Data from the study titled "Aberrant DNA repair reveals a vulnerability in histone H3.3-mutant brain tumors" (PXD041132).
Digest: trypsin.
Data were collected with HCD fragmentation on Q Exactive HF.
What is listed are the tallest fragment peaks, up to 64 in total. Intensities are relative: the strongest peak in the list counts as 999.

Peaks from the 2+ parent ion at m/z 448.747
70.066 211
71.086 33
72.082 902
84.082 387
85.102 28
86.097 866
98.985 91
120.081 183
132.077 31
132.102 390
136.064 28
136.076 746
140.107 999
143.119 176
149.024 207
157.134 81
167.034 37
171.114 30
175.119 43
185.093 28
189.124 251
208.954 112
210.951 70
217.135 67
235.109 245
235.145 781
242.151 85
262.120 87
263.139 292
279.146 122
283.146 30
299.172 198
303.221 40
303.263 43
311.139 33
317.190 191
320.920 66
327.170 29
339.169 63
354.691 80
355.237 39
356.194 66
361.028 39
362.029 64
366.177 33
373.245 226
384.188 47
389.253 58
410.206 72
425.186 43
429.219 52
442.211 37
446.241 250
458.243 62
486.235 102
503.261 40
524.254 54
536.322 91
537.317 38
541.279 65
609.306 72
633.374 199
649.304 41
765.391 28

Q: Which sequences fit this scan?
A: VYFNK(prop)GL (prob. 90%)

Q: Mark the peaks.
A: y1 (132.102) | y2 (189.124) | y3 (373.245) | b2 (263.139) | b3 (410.206) | b4 (524.254) | b5(2+) (354.691) | b6 (765.391) | y2-H2O (171.114) | y3-H2O (355.237) | a2 (235.145) | K(prop)G internal (242.151) | FN internal (262.120) | YF-CO internal (283.146) | NK(prop) internal (299.172) | YF internal (311.139) | NK(prop)G internal (356.194) | YFN internal (425.186) | FNK(prop) internal (446.241) | FNK(prop)G internal (503.261) | YFNK(prop) internal (609.306) | immonium V (72.082) | immonium L/I (86.097) | immonium F (120.081) | immonium Y (136.076)

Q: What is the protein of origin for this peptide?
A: Sideroflexin-1 (SFXN1, Q9H9B4), residues 316 to 322; the same sequence is also encoded elsewhere (other genes: 1).

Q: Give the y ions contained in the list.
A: y1, y2 and y3.

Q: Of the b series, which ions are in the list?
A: b2, b3, b4, b5 and b6.

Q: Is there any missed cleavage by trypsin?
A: Zero.